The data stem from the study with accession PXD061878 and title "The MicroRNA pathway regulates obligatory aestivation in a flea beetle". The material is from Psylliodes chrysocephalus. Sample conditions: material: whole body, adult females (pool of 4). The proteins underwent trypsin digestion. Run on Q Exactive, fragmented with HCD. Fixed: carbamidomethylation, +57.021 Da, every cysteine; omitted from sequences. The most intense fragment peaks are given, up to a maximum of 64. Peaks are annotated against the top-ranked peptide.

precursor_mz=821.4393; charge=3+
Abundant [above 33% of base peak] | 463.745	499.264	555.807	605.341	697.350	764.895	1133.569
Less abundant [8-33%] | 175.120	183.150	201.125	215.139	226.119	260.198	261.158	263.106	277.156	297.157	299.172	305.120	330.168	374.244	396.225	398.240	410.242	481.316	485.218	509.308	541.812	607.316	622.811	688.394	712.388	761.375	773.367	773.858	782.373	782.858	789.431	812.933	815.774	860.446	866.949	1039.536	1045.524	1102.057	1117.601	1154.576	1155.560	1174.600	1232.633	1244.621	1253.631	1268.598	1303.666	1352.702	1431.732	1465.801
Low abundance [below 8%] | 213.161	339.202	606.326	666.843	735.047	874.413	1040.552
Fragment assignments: internal IV = 213.16, y2+ = 260.20, internal IES = 330.17, b8++ = 463.75, b9++ = 499.26, b10++ = 555.81, b11++ = 605.34, b13++ = 712.39, b7+ = 789.43, precursor-NH3+++ = 815.77, b16++ = 866.95, y9+ = 1039.54, b19++ = 1045.52, b20++ = 1102.06, y10+ = 1154.58, y11+ = 1253.63, y12+ = 1352.70, y13+ = 1465.80
Candidate: RIESFGVHAIVVDGHDVEELIK (fairly high)
Modified residues: none
Molecular formula: C110H176N30O34
Calculated mass: 2461.2965 Da
Precursor mass error: -0.2 ppm
Explained intensity: 42%
Bond coverage: 10 of 21
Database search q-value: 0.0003
From protein: transketolase (PSYICH_LOCUS4261, A0A9P0CRY4)
Organism: Psylliodes chrysocephalus
Neutral mass: 2461.296 Da
Order taken from the database: R1-V7, G14-D16, V17-E19, I21-K22